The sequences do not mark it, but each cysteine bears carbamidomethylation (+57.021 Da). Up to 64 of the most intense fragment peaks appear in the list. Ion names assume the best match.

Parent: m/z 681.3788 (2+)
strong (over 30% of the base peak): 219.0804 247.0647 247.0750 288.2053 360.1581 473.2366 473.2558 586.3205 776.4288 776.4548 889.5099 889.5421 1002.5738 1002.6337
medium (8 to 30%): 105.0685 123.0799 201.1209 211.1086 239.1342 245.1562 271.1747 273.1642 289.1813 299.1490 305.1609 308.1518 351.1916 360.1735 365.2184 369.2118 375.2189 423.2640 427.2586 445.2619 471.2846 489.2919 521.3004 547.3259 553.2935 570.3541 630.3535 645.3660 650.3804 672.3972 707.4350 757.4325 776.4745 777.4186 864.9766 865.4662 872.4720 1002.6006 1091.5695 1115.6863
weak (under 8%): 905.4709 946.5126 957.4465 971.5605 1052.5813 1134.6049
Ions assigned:
219.0804	a2
247.0750	b2
271.1747	y2-NH3
288.2053	y2
360.1581	b3
445.2619	y7²⁺
473.2366	b4
586.3205	b5
776.4288	y6
872.4720	y7-NH3
889.5099	y7
1002.6006	y8
1115.6863	y9
Peptide call: DMLILPYLDIR
P(correct): 99%
Chemical formula: C63H104N14O17S | Intensity explained: 40% | Bonds covered: 5 of 10 | Measured neutral mass: 1360.743 Da

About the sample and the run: Sauton medium cultures; culture filtrate and cell lysate separated by SDS-PAGE; 40 and 60 kDa bands excised, reduced, alkylated, in-gel trypsin digestion; nanoLC on TripleTOF 5600+ in data-dependent mode. Sample conditions: organism: Mycobacterium bovis BCG; medium: Sauton medium; extract: SDS-PAGE gel band, in-gel trypsin digest. Digest: trypsin. Data were collected on TripleTOF 5600.